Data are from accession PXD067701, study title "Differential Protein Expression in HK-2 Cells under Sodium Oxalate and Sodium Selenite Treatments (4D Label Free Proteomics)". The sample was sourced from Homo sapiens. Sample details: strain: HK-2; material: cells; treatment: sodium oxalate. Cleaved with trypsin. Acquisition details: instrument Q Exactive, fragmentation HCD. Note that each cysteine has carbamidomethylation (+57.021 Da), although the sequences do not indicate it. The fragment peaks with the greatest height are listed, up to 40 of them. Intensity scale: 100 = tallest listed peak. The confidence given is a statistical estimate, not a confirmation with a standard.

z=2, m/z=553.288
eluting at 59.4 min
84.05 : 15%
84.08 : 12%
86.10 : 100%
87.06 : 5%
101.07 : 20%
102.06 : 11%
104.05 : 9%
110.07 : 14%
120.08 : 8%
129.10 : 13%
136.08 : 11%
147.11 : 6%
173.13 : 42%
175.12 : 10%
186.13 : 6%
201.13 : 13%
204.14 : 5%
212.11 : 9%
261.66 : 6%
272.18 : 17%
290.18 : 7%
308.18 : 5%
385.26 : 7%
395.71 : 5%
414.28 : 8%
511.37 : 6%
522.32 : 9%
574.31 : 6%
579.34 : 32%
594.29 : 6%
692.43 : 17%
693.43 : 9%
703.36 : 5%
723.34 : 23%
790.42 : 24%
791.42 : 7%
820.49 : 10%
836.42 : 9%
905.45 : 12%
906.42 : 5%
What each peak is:
ion	m/z
y1 +R	175.12
y6	790.42
y6^2+	395.71
y7 +D	905.45
b2 +TV	201.13
a2	173.13
imm E-18	84.05
imm L/I	86.10
imm E	102.06
imm F	120.08
ID: TVDPEELFR
P(correct): 0.45
Next best: none of these (0.55)
Observed mass: 1104.561 Da